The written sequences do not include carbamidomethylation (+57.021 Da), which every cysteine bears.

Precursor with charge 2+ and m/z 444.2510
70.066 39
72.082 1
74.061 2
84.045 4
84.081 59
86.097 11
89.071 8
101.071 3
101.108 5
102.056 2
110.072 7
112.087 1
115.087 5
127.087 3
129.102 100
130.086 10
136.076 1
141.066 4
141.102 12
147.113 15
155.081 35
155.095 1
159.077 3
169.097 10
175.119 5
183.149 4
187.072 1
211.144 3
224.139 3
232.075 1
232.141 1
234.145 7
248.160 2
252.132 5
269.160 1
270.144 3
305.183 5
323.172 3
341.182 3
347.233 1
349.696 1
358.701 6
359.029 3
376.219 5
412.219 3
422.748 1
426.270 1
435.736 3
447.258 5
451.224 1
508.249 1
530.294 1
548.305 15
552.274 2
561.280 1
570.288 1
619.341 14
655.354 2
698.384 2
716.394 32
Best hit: [+43.0058]-KPATAAGTK
Confidence: 99%
Molecular formula: C37H66N12O13 | Calculated monoisotopic mass: 886.4872 Da | Precursor error: +0.2 ppm | Protein: Histone H1.3 (H1-3, P16402) | Protein positions: 161-169
Interpreted peaks:
129.10: y1-H2O
84.08: K-NH3 immonium
70.07: P immonium
716.39: y8
147.11: y1
548.31: y6
619.34: y7
130.09: y1-NH3
358.70: y8^2
447.26: y5
376.22: y4
305.18: y3
101.11: K immonium
252.13: b2-NH3
270.14: int PAT
323.17: b3-NH3
341.18: int PATA
435.74: parent-NH3^2
412.22: int PATAA
698.38: y8-H2O
248.16: y2
74.06: T immonium
530.29: y6-H2O
269.16: b2
349.70: y8-H2O^2

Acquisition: This sample is of Homo sapiens origin. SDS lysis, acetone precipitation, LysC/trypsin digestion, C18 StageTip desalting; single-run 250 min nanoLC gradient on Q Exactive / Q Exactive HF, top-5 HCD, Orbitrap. Recorded for this sample: material: cell line; strain: OVSAHO. The protease here was trypsin. Method used for fragmentation: HCD.